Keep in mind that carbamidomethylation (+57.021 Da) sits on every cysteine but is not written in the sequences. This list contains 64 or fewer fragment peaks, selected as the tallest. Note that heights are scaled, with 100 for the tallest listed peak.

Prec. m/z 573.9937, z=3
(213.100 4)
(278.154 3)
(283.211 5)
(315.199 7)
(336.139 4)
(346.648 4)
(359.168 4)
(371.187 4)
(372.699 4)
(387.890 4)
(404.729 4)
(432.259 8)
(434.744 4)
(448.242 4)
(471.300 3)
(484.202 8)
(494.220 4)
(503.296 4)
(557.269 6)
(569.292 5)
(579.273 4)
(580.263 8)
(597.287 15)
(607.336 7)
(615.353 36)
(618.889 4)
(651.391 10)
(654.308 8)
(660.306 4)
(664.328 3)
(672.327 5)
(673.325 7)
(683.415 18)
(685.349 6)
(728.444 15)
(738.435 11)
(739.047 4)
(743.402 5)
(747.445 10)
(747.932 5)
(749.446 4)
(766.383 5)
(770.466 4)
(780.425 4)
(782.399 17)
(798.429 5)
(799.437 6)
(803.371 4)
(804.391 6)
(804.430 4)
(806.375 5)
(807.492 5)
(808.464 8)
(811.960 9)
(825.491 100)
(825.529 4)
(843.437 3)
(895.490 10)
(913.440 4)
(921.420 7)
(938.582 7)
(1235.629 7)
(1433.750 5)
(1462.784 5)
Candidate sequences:
1. PEQELGKLPLGSRPAK	very high, 99%
Modifications: none
Calculated monoisotopic mass: 1718.9679 Da
Precursor mass error: -5.0 ppm
Intensity explained: 61%
Bonds covered: 12 of 15
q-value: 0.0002
Precursor neutral mass: 1718.959 Da
Residues whose order the peaks leave open: G11-S12, P14-K16
Labelled peaks:
| m/z | ion |
|---|---|
| 315.199 | y3 |
| 448.242 | b8^2 |
| 471.300 | y4 |
| 484.202 | b4 |
| 569.292 | a5 |
| 579.273 | b5-H2O |
| 580.263 | b5-NH3 |
| 597.287 | b5 |
| 615.353 | y6 |
| 618.889 | y12^2 |
| 654.308 | b6 |
| 683.415 | y13^2 |
| 728.444 | y7 |
| 738.435 | y14-H2O^2 |
| 743.402 | b14-NH3^2 |
| 747.445 | y14^2 |
| 782.399 | b7 |
| 807.492 | y8-H2O |
| 808.464 | y8-NH3 |
| 811.960 | y15^2 |
| 825.491 | y8 |
| 895.490 | b8 |
| 938.582 | y9 |

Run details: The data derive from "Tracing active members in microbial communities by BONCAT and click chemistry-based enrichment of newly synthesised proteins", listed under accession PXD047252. Species listed for the study: Saccharomyces cerevisiae and Escherichia coli str. K-12 substr. W3110. The study develops a workflow to enrich newly synthesised proteins labelled by BONCAT (azidohomoalanine) using click chemistry and streptavidin affinity capture for metaproteomics. It was tested on a mixture of AHA-labelled E. coli shifted from glucose to lactose and unlabelled yeast. It was then applied to a laboratory biogas reactor community shifted from glucose to ethanol. Sample details: extract: newly synthesised protein eluate (amino acid-blocked streptavidin beads). The proteins had been digested by trypsin. MS/MS acquired on Bruker Daltonics timsTOF series.